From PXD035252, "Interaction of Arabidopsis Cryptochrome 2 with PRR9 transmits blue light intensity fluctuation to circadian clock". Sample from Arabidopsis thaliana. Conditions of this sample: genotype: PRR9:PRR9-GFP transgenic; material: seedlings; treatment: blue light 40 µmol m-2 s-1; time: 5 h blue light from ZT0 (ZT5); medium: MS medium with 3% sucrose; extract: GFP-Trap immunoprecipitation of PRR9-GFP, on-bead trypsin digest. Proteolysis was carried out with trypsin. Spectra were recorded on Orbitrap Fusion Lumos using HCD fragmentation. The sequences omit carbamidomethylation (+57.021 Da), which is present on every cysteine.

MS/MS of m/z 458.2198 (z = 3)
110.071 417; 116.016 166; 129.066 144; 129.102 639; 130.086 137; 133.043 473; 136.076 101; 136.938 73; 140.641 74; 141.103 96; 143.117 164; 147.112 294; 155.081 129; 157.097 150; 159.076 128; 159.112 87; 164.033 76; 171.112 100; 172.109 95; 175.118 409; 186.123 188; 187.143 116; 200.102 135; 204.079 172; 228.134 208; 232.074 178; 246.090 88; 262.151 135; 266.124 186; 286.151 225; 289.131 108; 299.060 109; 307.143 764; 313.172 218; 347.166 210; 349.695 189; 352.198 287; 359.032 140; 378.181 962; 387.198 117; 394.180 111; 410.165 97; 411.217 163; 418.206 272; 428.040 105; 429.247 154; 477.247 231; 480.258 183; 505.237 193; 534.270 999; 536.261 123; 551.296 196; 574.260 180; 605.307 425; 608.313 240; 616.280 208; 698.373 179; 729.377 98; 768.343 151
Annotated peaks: y5 534.27, y3 378.18, y2 307.14, y1-H2O 129.10, immonium C(cam) 133.04, y6 605.31, immonium H 110.07, y1 147.11, b3 352.20, b6 608.31, y4 477.25, int. AGV 228.13, b5 551.30, int. HQ 266.12, b4 480.26, int. CA 232.07, int. CA-CO 204.08, int. VA-CO 143.12, b7 768.34, int. GV 157.10, int. AG 129.07, y1-NH3 130.09, int. QA 200.10, a2 187.14, y2-H2O 289.13, int. VA 171.11, int. QA-CO 172.11
Matches:
#1 TLHQAGCAGVACK (prob. 99%)
Molecular formula: C55H93N19O18S2
Monoisotopic mass: 1371.6387 Da
Matched intensity: 63%